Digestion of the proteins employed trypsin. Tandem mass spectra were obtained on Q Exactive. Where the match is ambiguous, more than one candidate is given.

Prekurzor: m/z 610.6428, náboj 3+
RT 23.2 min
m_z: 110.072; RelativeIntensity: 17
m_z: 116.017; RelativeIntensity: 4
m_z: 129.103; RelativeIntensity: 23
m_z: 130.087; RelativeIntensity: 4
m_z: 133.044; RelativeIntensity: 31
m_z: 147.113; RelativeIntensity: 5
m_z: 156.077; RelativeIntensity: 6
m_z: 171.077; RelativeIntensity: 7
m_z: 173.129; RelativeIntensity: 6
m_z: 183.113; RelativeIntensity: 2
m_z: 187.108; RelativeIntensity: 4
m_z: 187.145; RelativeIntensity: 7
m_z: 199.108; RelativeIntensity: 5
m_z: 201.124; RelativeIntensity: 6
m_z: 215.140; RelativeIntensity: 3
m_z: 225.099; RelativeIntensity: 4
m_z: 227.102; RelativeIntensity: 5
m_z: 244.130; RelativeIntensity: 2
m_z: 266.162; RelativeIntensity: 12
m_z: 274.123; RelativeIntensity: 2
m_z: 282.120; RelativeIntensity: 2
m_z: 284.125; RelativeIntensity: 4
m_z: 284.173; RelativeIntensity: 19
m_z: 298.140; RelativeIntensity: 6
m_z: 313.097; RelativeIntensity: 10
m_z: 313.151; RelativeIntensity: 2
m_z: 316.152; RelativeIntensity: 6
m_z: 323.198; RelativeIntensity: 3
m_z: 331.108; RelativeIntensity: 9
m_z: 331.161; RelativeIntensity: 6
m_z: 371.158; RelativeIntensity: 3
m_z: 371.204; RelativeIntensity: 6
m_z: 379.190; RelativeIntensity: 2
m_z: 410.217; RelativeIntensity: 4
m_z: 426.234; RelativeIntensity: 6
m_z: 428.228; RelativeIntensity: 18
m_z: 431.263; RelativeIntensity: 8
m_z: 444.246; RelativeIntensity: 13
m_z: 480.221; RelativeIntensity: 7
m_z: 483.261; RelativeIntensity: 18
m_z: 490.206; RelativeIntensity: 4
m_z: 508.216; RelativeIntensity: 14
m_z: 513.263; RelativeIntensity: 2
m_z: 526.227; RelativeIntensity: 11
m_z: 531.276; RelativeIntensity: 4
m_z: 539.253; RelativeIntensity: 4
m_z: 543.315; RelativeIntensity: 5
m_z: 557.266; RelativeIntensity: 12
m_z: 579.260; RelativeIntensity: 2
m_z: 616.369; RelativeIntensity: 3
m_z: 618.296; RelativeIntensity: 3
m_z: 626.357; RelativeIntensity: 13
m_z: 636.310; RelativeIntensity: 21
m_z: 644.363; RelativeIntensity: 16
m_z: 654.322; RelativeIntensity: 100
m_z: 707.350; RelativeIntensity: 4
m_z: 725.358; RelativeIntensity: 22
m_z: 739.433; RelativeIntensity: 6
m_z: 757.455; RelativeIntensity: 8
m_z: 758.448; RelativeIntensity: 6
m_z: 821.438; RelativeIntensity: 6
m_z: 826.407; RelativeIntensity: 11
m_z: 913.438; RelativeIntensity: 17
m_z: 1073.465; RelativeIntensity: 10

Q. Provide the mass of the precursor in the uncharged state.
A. 1828.907 Da; that is (m/z − 1.00728) times 3.

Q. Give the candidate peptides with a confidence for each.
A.
* ISKDVTIC(cam)STAPEGSHK - 0.99

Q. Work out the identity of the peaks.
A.
654.322  y6+
133.044  imm. C(cam)
129.103  y1-H2O+
725.358  y7+
636.310  y6-H2O+
284.173  y2+
428.228  y4+
110.072  imm. H
913.438  y9+
644.363  b6+
508.216  internal-PEGSH
444.246  b4+
626.357  b6-H2O+
266.162  y2-H2O+
557.266  y5+
826.407  y8+
1073.465  y10+
757.455  b7+
187.145  internal-TI-CO
739.433  b7-H2O+
173.129  a2+
316.152  internal-DVT
426.234  b4-H2O+
298.140  internal-APE
371.204  y3+
201.124  b2+
331.161  internal-SKD
147.113  y1+
199.108  internal-PE-CO
543.315  b5+
227.102  internal-PE
284.125  internal-PEG
539.253  y5-H2O+
225.099  internal-SH
410.217  y4-H2O+
130.087  y1-NH3+
707.350  y7-H2O+
616.369  a6+
215.140  internal-TI
371.158  internal-PEGS
274.123  internal-IC(cam)
183.113  b2-H2O+
244.130  internal-KD
313.151  internal-SKD-H2O
282.120  internal-GSH